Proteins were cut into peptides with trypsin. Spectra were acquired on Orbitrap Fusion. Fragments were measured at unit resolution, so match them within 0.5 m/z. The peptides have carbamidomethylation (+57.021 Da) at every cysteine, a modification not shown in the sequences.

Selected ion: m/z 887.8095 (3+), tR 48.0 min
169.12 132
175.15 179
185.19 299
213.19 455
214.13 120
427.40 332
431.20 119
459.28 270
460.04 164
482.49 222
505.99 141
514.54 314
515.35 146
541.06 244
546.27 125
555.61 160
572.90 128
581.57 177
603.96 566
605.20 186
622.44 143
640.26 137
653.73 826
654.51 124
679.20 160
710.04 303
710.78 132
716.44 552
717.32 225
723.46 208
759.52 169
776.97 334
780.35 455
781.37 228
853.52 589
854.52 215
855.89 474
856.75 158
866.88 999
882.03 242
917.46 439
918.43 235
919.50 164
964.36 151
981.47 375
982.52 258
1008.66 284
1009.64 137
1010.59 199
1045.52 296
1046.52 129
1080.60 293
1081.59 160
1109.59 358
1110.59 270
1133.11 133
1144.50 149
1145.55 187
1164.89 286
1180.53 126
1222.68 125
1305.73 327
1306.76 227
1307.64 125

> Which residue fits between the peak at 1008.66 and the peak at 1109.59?
The spacing of 100.93 matches threonine (T), whose residue mass is 101.05.

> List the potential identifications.
VLLEGGRPADTPVLVVQHGTTM(+15.99)AQR, 99%

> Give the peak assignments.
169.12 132 [?]
175.15 179 [y1]
185.19 299 [a2]
213.19 455 [b2]
214.13 120 [?]
427.40 332 [?]
431.20 119 [?]
459.28 270 [y8^2]
460.04 164 [?]
482.49 222 [?]
505.99 141 [?]
514.54 314 [?]
515.35 146 [?]
541.06 244 [?]
546.27 125 [?]
555.61 160 [b11^2]
572.90 128 [y10^2]
581.57 177 [?]
603.96 566 [b12^2]
605.20 186 [?]
622.44 143 [y5 or y11^2]
640.26 137 [?]
653.73 826 [b13^2]
654.51 124 [?]
679.20 160 [y12^2]
710.04 303 [b14^2]
710.78 132 [?]
716.44 552 [?]
717.32 225 [?]
723.46 208 [y6]
759.52 169 [b15^2]
776.97 334 [y14^2]
780.35 455 [y7]
781.37 228 [y7 isotope]
853.52 589 [?]
854.52 215 [?]
855.89 474 [?]
856.75 158 [?]
866.88 999 [?]
882.03 242 [parent-H2O^3]
917.46 439 [y8]
918.43 235 [y8 isotope]
919.50 164 [?]
964.36 151 [?]
981.47 375 [?]
982.52 258 [?]
1008.66 284 [b10]
1009.64 137 [b10 isotope]
1010.59 199 [?]
1045.52 296 [y9]
1046.52 129 [y9 isotope]
1080.60 293 [?]
1081.59 160 [?]
1109.59 358 [b11]
1110.59 270 [b11 isotope]
1133.11 133 [?]
1144.50 149 [y10]
1145.55 187 [?]
1164.89 286 [?]
1180.53 126 [?]
1222.68 125 [?]
1305.73 327 [b13]
1306.76 227 [b13 isotope]
1307.64 125 [?]

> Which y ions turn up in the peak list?
y1, y6, y7, y8, y9, y10, y12 and y14.

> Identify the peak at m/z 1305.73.
At m/z 1305.73: b13, corresponding to the first 13 residues (VLLEGGRPADTPV), charge 1+.